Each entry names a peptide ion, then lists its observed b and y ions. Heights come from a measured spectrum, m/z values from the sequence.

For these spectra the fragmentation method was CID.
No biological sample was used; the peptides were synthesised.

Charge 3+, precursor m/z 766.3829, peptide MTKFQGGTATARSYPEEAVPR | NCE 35
361.190 30 b3
399.211 20 y7++
442.277 50 y4
508.259 110 b4
571.320 40 y5
602.309 20 y10++
625.819 20 b12++
636.317 60 b5
637.828 40 y11++
669.335 20 b13++
688.352 20 y12++
700.362 20 y6
723.870 80 y13++
750.360 50 b7
774.394 20 y14++
797.415 90 y7
799.393 10 b15++
802.905 110 y15++
831.416 569 y16++
863.914 30 b16++
895.445 649 y17++
928.436 50 b17++
960.479 50 y8
968.979 999 y18++
1013.489 20 b19++
1033.027 170 y19++
1047.510 20 y9
1083.551 70 y20++

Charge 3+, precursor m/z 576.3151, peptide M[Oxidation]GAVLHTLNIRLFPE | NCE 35
205.064 39 b2
245.113 434 y2
276.101 53 b3
313.160 26 b6++
363.684 39 b7++
375.170 39 b4
392.182 53 y3
420.226 39 b8++
477.247 53 b9++
488.254 26 b5
505.266 13 y4
533.789 26 b10++
551.816 26 y9++
611.840 66 b11++
620.346 39 y10++
625.313 26 b6
661.367 53 y5
668.382 145 b12++
676.888 92 y11++
726.360 315 b7
741.916 999 b13++
761.941 145 y13++
774.451 39 y6
790.443 250 b14++
839.444 13 b8
888.494 131 y7
1001.578 26 y8
1102.625 26 y9

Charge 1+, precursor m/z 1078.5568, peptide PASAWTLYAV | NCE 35
513.246 150 b5
614.293 130 b6
727.377 290 b7
752.398 70 y6
823.435 10 y7
890.441 689 b8
961.478 999 b9

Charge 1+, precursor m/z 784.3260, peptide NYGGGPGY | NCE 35
239.103 10 y2
336.155 999 y3
393.177 400 y4
449.178 90 b5
450.198 380 y5
546.231 30 b6
603.252 190 b7
670.283 20 y7

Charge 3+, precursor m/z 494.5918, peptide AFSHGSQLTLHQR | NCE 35
175.119 115 y1
219.113 115 b2
220.622 115 y3++
277.164 115 y4++
294.132 77 b6++
303.178 230 y2
327.688 115 y5++
358.162 115 b7++
384.230 115 y6++
414.704 154 b8++
440.236 538 y3
443.204 154 b4
448.259 192 y7++
465.227 230 b9++
520.286 307 y9++
553.320 384 y4
587.257 115 b6
588.815 461 y10++
590.299 230 b11++
632.331 999 y11++
654.368 423 y5
705.865 77 y12++
715.316 154 b7
828.400 115 b8
929.448 38 b9

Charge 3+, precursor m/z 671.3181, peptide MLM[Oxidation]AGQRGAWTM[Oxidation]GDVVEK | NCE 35
245.132 70 b2
276.155 30 y2
375.224 30 y3
392.167 60 b3
397.192 20 y7++
447.715 60 y8++
463.204 40 b4
466.726 40 b9++
474.292 40 y4
520.226 20 b5
540.755 100 y9++
559.765 110 b10++
576.274 40 y10++
589.319 20 y5
604.784 80 y11++
610.289 60 b11++
646.341 90 y6
648.284 60 b6
682.835 40 y12++
683.807 20 b12++
712.318 10 b13++
746.864 70 y13++
769.831 30 b14++
775.375 310 y14++
793.376 70 y7
804.385 30 b7
810.894 579 y15++
819.365 20 b15++
861.407 20 b8
868.899 40 b16++
884.411 999 y16++
894.424 100 y8
932.444 70 b9
933.421 80 b17++
940.953 90 y17++
1080.503 60 y9
1118.523 30 b10